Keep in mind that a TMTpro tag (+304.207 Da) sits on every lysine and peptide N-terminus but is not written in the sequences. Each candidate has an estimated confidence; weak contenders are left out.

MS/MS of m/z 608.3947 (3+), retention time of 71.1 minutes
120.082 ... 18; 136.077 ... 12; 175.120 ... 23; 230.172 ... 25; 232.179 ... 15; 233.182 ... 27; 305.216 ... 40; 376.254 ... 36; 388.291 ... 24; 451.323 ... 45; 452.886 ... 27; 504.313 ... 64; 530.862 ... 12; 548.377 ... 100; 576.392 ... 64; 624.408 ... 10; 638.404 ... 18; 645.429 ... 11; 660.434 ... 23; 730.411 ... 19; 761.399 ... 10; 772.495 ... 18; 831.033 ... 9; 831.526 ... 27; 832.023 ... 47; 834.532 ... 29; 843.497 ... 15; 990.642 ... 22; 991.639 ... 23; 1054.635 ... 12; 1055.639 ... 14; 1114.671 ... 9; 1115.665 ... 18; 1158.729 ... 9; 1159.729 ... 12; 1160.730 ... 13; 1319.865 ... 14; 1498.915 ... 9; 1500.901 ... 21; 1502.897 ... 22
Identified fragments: 451.323: y1 +K | 548.377: y2 +P | 1319.865: y6 | 660.434: y6^2 | 376.254: b1 +A | 504.313: b2 +Q | 730.411: b4 +PE | 843.497: b5 +L | 638.404: b6^2 +K | 772.495: int PELK | 305.216: whole tag
Best candidate: AQPELKPK
Confidence: secure
Not ruled out: -
Error: +6.8 ppm
Intensity explained: 41%
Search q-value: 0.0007
From protein: Protein FAM193A (Fam193a, Q8CGI1)
Residues: 1085-1092
Order not fixed by the main ion series: P3-E4

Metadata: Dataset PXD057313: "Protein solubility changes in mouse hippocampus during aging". The sample was sourced from Mus musculus. Recorded for this sample: run type: fraction series; material: hippocampus; fraction: 8. The proteins had been digested by trypsin. Instrument used: Orbitrap Exploris 480. Fragmentation used: HCD.